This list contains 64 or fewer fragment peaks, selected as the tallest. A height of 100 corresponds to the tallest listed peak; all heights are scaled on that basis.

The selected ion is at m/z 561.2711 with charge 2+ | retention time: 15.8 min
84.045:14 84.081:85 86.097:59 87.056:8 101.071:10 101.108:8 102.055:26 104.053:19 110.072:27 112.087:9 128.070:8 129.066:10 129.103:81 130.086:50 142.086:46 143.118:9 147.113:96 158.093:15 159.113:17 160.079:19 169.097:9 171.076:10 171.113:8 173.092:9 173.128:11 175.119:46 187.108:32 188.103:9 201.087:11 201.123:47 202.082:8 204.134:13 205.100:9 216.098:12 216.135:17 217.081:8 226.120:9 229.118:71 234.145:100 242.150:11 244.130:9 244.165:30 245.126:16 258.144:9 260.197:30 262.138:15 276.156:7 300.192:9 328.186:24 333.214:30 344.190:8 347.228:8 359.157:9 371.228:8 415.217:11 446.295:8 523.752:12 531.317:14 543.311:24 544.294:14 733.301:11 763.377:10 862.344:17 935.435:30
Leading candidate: K(cm)GDSSAEELK - medium, 75%
Neutral mass: 1120.528 Da
Annotation:
ion	m/z
Imm-E-H2O	84.05
Imm-K-NH3	84.08
Imm-L/I	86.10
Imm-K	101.11
Imm-E	102.06
y1-H2O	129.10
y1-NH3	130.09
y1	147.11
a1	159.11
a2	216.14
b2-H2O	226.12
b2	244.13
y2	260.20
b3	359.16
y3-H2O	371.23
b7	733.30
y7	763.38
b8	862.34
y9	935.44

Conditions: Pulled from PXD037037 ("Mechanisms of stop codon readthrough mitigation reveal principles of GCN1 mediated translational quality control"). The study's record names Caenorhabditis elegans and Homo sapiens. The proteins underwent trypsin digestion. Spectra were acquired by HCD fragmentation; the instrument was Q Exactive HF.